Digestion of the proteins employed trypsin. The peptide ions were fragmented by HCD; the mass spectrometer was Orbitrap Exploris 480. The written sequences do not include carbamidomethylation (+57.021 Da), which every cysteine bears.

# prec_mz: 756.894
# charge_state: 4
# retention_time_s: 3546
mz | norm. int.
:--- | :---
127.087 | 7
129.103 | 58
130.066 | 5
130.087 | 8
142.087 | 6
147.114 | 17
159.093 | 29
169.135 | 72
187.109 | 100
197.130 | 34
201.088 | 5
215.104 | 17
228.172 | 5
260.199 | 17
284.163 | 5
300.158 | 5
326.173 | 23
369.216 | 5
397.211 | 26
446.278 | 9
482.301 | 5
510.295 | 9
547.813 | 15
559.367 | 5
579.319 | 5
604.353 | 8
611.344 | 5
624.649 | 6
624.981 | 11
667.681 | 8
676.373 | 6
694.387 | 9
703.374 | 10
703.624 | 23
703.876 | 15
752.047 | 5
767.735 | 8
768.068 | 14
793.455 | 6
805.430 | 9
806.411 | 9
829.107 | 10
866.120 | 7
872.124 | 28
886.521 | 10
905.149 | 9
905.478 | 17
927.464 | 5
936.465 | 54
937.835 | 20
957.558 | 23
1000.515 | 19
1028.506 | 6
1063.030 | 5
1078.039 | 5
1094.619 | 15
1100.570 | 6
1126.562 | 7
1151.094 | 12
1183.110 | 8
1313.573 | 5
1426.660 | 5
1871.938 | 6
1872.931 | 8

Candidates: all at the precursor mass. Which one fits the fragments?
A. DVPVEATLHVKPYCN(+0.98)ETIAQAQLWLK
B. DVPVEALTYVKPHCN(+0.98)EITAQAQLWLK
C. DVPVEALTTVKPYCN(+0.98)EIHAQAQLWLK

Answer C: DVPVEALTTVKPYCN(+0.98)EIHAQAQLWLK. The b and y ion matches total 12 for A, 14 for B and 22 for C.

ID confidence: 0.95
Fragment assignments: 187.109 a2; 169.135 int. VP-CO; 129.103 y1-H2O; 936.465 y15++; 197.130 int. VP; 159.093 Imm-W; 872.124 y22+++; 397.211 int. PVEA; 957.558 y8; 326.173 int. PVE; 703.624 y24++++ isotope; 1000.515 y16++; 147.114 y1; 260.199 y2; 905.478 y23+++ isotope; 215.104 b2; 547.813 y9++; 703.876 y24++++ 2nd isotope; 1094.619 y9; 768.068 y19+++ isotope; 1151.094 y19++; 624.981 y15+++ isotope; 703.374 y24++++; 829.107 y21+++; 886.521 y7; 510.295 int. PVEAL; 805.430 y20+++; 905.149 y23+++; 806.411 y13++; 446.278 y3; 130.087 y1-NH3; 1872.931 y15 isotope; 604.353 y10++; 767.735 y19+++; 624.649 y15+++; 1100.570 y18++; 1871.938 y15; 927.464 y15-H2O++; 201.088 int. EA; 284.163 a3; 300.158 int. VEA; 611.344 int. PVEALT; 228.172 int. VK; 559.367 y4